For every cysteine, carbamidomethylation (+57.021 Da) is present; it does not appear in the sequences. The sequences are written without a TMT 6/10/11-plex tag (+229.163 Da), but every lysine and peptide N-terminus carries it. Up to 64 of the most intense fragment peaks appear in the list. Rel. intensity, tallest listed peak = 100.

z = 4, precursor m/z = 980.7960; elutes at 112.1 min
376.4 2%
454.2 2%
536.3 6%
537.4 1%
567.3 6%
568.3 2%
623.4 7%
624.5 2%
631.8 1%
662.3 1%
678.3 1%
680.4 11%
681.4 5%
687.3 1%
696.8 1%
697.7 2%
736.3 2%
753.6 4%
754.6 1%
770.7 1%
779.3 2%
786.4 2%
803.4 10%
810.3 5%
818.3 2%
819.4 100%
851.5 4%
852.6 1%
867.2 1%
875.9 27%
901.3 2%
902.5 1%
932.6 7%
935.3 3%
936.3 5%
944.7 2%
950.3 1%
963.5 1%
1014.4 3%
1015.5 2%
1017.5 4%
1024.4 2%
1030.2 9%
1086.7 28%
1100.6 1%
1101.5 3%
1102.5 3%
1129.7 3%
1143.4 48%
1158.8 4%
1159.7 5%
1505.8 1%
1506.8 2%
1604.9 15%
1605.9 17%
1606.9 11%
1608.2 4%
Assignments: [(376.4, "y1"), (536.3, "y2"), (623.4, "y3"), (851.5, "y5"), (819.4, "y13++"), (875.9, "y14++"), (1017.5, "y17++"), (1158.8, "y20++"), (779.3, "b4"), (1604.9, "b13"), (803.4, "b13++"), (944.7, "b16++"), (932.6, "y6-H2O"), (537.4, "y2 13C"), (624.5, "y3 13C"), (852.6, "y5 13C"), (1605.9, "b13 13C")]
Sequence: WYVTGPGGVDMLVPSVGLIIPPPNPLAVDLSCK, probable, 90%
Molecular formula: C176[13C]8H293N39[15N]2O48S2; Bond coverage: 9 of 32; From protein: Desmoplakin (DSP, P15924)

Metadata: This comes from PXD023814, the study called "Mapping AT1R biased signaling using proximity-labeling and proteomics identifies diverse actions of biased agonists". Derived from Homo sapiens. The proteins were cleaved with trypsin. Fragmented using CID. Fragment masses are of low resolution, good to about 0.5 m/z.